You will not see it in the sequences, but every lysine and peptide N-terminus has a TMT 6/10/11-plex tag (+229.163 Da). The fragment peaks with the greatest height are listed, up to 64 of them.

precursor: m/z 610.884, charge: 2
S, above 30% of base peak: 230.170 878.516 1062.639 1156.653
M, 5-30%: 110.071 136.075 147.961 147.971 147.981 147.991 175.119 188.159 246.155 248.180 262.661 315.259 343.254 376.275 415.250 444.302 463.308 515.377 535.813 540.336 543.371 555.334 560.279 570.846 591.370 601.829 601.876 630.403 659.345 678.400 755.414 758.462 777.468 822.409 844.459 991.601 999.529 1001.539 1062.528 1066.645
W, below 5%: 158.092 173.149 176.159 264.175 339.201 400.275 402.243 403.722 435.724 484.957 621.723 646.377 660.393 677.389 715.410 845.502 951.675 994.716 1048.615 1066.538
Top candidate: ISLSQSK - tentative, 45%; or LSLSQSK - tentative, 45%
Matched peaks, assuming the first: {"cleaved tag": 230.170, "a1": 315.259, "b1": 343.254, "y1": 376.275, "y2": 463.308, "a3": 515.377, "b3": 543.371, "y3": 591.370, "precursor-H2O 2+": 601.876, "b4": 630.403, "y4-H2O": 660.393, "y4": 678.400, "b5": 758.462, "b6": 845.502, "y6": 878.516}

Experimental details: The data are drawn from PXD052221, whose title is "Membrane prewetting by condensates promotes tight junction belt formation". Taxonomy: Canis lupus familiaris. Sample details: strain: MDCK-II. The digestion used trypsin. Measurements were performed with Orbitrap Fusion Lumos as the instrument.